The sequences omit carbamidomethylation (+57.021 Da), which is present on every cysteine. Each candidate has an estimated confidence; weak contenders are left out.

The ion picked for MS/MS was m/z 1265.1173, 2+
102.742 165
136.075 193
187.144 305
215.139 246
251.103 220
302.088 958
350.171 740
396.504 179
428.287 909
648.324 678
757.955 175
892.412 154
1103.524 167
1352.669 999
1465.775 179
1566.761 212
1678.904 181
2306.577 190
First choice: SYVLQGEDATIGGLSYQVATAEEK
Probability: 90%
Next best: n/a
Molecular formula: C110H173N27O41; Calculated monoisotopic mass: 2528.2282 Da; Precursor mass error: -3.2 ppm; Intensity explained: 54%; Organism: Liquorilactobacillus hordei; Residues whose order the peaks leave open: S1-Y2, L4-G6, E7-D8, A9-T10, G12-K24
Fragment annotation: 136.075 -> immonium Y; 187.144 -> internal TI-CO; 215.139 -> internal TI; 251.103 -> b2; 350.171 -> b3; 648.324 -> b6; 892.412 -> b8; 1352.669 -> y13; 1465.775 -> y14

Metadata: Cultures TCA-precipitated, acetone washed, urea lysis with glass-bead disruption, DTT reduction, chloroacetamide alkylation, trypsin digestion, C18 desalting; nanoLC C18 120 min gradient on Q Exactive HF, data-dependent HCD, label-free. Sample conditions: organism: Liquorilactobacillus hordei; strain: TMW 1.1822; material: whole culture cells; treatment: none (single culture); time: 10 hour; medium: water kefir medium. Digested with trypsin. Spectra from Q Exactive HF, fragmentation method HCD.